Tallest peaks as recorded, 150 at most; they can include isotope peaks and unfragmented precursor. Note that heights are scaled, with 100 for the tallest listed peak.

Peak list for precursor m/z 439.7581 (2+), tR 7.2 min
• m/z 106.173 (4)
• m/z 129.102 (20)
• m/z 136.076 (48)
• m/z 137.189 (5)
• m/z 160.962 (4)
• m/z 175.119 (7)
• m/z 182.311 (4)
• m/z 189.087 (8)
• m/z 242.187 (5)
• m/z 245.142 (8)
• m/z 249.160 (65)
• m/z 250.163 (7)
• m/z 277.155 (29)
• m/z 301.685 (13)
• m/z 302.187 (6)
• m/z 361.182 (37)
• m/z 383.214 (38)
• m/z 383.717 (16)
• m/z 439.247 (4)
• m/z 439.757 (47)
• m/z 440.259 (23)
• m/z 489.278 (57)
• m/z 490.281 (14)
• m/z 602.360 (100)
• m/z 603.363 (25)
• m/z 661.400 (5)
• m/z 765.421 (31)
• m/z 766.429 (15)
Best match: LYLKGER, 99%
PTMs: none
Elemental formula: C40H67N11O11
Calculated mass: 877.5022 Da
Backbone bonds with an ion: 5 of 6
Source protein: Small ribosomal subunit protein uS4 (rpsD, A0A4P9CAH6)
Organism: Eubacterium maltosivorans
Measured neutral mass: 877.502 Da
Marked peaks: 136.076 imm. Y; 175.119 y1; 242.187 internal-LK; 245.142 y4 2+; 249.160 a2; 250.163 a2 isotope; 277.155 b2; 301.685 y5 2+; 302.187 y5 2+ isotope; 361.182 y3; 383.214 y6 2+; 383.717 y6 2+ isotope; 439.757 prec 2+; 440.259 prec 2+ isotope; 489.278 y4; 490.281 y4 isotope; 602.360 y5; 603.363 y5 isotope; 765.421 y6; 766.429 y6 isotope

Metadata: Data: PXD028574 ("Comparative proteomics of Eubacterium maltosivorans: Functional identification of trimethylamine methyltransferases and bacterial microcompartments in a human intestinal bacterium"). The sample was obtained from Eubacterium maltosivorans. Sample details: material: cells; medium: basal medium with 2.5 g/L peptone and 2.5 g/L yeast extract; time: late exponential phase. Proteins were digested with trypsin. Fragmentation: HCD; instrument: Orbitrap Exploris 480.